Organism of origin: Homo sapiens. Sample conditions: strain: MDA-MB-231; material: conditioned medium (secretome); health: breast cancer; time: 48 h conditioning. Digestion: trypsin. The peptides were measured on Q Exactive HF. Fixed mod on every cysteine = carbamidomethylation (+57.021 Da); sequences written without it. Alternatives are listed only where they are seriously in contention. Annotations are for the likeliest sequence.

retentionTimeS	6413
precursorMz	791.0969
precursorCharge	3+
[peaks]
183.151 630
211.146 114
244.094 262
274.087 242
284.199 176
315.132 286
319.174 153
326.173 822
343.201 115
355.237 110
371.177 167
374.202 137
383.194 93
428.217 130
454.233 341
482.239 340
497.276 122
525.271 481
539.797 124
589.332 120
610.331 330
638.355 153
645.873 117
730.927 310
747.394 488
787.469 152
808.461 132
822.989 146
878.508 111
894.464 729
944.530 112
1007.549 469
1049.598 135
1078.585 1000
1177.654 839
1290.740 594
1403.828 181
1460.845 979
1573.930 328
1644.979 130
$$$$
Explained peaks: internal-PL-CO at 183.151; internal-PL at 211.146; internal-DQ at 244.094; b2 at 274.087; internal-IGL at 284.199; internal-DQA at 315.132; y3 at 319.174; internal-PLD at 326.173; internal-AIGL at 355.237; internal-CPL at 371.177; y6++ at 374.202; internal-LDQA at 428.217; internal-PLDQ at 454.233; y4 at 482.239; internal-PLDQA at 525.271; y9++ at 539.797; y10++ at 589.332; y5 at 610.331; internal-PLDQAI at 638.355; y11++ at 645.873; y13++ at 730.927; y6 at 747.394; y14++ at 787.469; y15++ at 822.989; y16-NH3++ at 878.508; y7 at 894.464; y17++ at 944.530; y8 at 1007.549; y19++ at 1049.598; y9 at 1078.585; y10 at 1177.654; y11 at 1290.740; y12 at 1403.828; y13 at 1460.845; y14 at 1573.930; y15 at 1644.979
Candidate: [+42.0106]-ACPLDQAIGLLVAIFHKYSGR (99%)
Chemical formula: C108H171N29O29S | Precursor mass error: +7.2 ppm | Intensity explained: 96% | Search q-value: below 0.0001 | Residues the ladder does not order: A1-C2, P3-L4, D5-Q6, S19-R21